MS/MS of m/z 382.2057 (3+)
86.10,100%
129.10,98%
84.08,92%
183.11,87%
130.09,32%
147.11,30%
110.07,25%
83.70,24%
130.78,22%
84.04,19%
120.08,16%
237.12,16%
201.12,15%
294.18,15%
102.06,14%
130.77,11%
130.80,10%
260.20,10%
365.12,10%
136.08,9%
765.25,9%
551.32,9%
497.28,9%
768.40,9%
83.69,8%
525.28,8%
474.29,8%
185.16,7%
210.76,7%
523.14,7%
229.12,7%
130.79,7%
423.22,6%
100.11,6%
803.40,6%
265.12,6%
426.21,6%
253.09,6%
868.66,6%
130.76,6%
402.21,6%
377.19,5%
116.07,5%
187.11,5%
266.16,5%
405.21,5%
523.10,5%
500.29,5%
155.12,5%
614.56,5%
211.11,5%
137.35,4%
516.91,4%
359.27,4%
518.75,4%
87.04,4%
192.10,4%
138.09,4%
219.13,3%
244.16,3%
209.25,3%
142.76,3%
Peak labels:
Imm-E-H2O: 84.04
Imm-K-NH3: 84.08
Imm-L/I: 86.10
a1: 102.06
Imm-H: 110.07
Imm-F: 120.08
y1-H2O: 129.10
y1-NH3: 130.09
y1: 147.11
a2: 201.12
b2-H2O: 211.11
b2: 229.12
y2: 294.18
y6^2+: 402.21
y3-H2O: 405.21
y3: 423.22
b7^2+: 426.21
y4: 551.32
y6: 803.40
Call: EVLDHKEFK, 99%
Theoretical neutral mass: 1143.5924 Da
Mass error: +2.5 ppm
Share of listed intensity explained: 57%
Backbone bonds with an ion: 6 of 8
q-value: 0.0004
Observed mass: 1143.595 Da
Residues the ladder does not order: E1-V2, D4-H5

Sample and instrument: The biological source of the sample is Homo sapiens. Recorded for this sample: material: leukemic blasts; clinical group: acute myeloid leukemia; extract: MHC class I peptides. There was no protease digestion in this experiment. The mass spectrometer was Q Exactive HF.